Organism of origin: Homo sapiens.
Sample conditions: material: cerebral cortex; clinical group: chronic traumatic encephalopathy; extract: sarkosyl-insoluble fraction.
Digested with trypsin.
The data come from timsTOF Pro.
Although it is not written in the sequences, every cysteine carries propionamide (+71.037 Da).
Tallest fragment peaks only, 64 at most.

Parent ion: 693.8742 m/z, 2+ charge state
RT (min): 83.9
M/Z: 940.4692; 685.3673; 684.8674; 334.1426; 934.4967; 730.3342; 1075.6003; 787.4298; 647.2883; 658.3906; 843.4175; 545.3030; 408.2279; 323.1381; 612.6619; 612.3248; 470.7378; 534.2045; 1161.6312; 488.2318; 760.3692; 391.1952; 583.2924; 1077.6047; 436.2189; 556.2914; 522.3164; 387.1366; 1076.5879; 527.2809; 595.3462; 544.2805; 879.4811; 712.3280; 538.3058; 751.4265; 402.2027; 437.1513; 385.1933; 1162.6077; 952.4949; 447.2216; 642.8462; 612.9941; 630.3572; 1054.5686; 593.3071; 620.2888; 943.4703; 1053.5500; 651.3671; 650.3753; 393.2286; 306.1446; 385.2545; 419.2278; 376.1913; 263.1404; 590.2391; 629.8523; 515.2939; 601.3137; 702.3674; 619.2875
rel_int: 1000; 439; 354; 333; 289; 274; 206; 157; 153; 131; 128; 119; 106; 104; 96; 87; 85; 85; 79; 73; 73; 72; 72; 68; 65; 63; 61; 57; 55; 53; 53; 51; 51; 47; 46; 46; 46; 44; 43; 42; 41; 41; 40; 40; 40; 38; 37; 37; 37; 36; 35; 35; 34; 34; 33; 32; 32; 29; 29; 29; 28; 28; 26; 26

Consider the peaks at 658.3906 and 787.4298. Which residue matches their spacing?
The separation is 129.0392, consistent with glutamate (E) at residue mass 129.0426.

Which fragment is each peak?
545.3030 (y4) | 658.3906 (y5) | 787.4298 (y6) | 934.4967 (y7) | 1161.6312 (y9) | 629.8523 (y10^2) | 515.2939 (y8-18^2) | 323.1381 (b3-17) | 436.2189 (b4-17) | 583.2924 (b5-17) | 712.3280 (b6-17) | 684.8674 (prec-18^2) | 685.3673 (prec-17^2) | 630.3572 (y10^2 13C)

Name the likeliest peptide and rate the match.
QPNIFEILQER
Posterior probability: 0.99
Could also be: none

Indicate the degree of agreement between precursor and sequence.
The m/z calculates to 693.8724, so the error is +2.5 ppm.

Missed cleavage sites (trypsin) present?
Zero missed sites.

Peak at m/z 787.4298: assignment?
The m/z 787.4298 peak is y6, meaning the last 6 residues (EILQER), charge 1+.